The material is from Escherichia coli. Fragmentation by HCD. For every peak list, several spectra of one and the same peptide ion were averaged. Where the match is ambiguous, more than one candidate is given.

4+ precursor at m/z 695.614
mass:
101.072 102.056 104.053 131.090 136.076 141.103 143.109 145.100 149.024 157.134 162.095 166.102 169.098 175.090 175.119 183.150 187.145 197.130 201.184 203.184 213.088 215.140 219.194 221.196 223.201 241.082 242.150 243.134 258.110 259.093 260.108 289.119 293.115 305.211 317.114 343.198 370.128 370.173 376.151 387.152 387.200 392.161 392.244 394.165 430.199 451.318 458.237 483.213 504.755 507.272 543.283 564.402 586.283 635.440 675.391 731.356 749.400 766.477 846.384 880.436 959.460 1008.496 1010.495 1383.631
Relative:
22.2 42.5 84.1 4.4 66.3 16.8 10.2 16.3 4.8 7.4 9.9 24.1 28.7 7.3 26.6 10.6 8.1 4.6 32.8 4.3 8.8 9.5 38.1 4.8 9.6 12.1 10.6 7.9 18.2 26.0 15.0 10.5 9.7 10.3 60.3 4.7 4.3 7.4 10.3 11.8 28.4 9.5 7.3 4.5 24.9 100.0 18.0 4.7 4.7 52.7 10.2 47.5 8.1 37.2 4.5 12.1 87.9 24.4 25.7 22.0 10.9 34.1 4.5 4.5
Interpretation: (itraq8)-SDLEMQYETLQEELMALK(itraq8), 99%
Modifications: an iTRAQ 8-plex tag on the N-terminus and an iTRAQ 8-plex tag on K18; Formula: C107[13C]14H199N27[15N]2O40S2; Monoisotopic mass: 2778.4281 Da; Bonds covered: 9 of 17; Order not shown by the fragments: L3-E4, Y7-L14
Ions assigned:
| m/z | ion |
|---|---|
| 101.072 | Q immonium |
| 102.056 | E immonium |
| 104.053 | M immonium |
| 136.076 | Y immonium |
| 187.145 | int TL-28 |
| 197.130 | int TL-18 |
| 215.140 | int TL |
| 241.082 | int EE-18 |
| 242.150 | int LQ |
| 243.134 | int LE |
| 258.110 | int QE |
| 259.093 | int EE |
| 260.108 | int MQ |
| 293.115 | int YE |
| 305.211 | tag ion |
| 343.198 | int TLQ |
| 376.151 | int YET-18 |
| 387.152 | int QEE |
| 392.244 | b1 |
| 394.165 | int YET |
| 451.318 | y1 |
| 507.272 | b2 |
| 564.402 | y2 |
| 635.440 | y3 |
| 749.400 | b4 |
| 766.477 | y4 |
| 880.436 | b5 |
| 1008.496 | b6 |
| 1383.631 | b9-18 |